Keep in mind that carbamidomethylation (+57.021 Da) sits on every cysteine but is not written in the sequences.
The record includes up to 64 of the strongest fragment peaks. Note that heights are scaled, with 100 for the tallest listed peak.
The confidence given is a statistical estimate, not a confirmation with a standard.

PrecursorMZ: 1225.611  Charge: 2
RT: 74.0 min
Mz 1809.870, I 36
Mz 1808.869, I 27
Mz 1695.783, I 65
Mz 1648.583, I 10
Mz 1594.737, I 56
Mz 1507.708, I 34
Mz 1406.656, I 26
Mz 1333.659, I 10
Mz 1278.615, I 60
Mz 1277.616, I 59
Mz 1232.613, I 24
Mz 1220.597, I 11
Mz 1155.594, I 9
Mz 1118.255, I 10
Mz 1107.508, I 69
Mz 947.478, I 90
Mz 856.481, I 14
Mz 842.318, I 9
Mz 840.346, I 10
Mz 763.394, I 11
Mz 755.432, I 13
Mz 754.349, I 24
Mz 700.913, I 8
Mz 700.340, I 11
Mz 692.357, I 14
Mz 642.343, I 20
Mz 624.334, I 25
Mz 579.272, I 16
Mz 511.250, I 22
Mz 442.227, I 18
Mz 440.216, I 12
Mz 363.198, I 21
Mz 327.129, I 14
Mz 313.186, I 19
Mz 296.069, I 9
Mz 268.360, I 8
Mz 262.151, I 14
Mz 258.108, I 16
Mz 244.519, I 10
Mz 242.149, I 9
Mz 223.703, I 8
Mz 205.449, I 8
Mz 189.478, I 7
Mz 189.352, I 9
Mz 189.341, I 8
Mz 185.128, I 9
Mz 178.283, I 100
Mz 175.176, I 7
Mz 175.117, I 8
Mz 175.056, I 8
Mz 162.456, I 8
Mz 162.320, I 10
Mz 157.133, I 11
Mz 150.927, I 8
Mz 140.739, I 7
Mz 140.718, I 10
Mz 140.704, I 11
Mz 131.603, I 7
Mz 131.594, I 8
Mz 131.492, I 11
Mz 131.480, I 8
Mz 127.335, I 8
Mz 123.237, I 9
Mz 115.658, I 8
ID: AIQESLLTSTEGLCPSALSETSR (confidence 99%)
Mods: only the fixed ones
Molecular formula: C101H172N28O40S
Cleavages seen: 18 of 22
Protein match: Ankyrin repeat domain-containing protein 13A (ANKRD13A, Q8IZ07)
Location: 527-549
Neutral mass: 2449.207 Da
Order not shown by the fragments: A1-I2, S5-L6, P15-S16, S19-E20
Annotated peaks: 175.12 (y1); 262.15 (y2); 363.20 (y3); 579.27 (y5); 692.36 (y6); 763.39 (y7); 947.48 (y9); 1107.51 (y10); 1220.60 (y11); 1277.62 (y12); 1406.66 (y13); 1507.71 (y14); 754.35 (y14++); 1594.74 (y15); 1695.78 (y16); 1808.87 (y17); 185.13 (b2); 313.19 (b3); 442.23 (b4); 642.34 (b6); 755.43 (b7); 856.48 (b8); 511.25 (b5-H2O); 624.33 (b6-H2O); 1155.59 (b11-H2O); 157.13 (a2); 242.15 (int IQ); 258.11 (int QE); 1278.62 (y12 isotope); 1809.87 (y17 isotope)

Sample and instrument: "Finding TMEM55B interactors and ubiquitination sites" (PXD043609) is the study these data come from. Sample organism: Homo sapiens. Sample conditions: strain: U2OS; material: cells; genotype: overexpression of TMEM55B-GFP; extract: GFP immunoprecipitation, gel bands. Protein cleavage by trypsin. Acquisition: HCD on Orbitrap Fusion Lumos.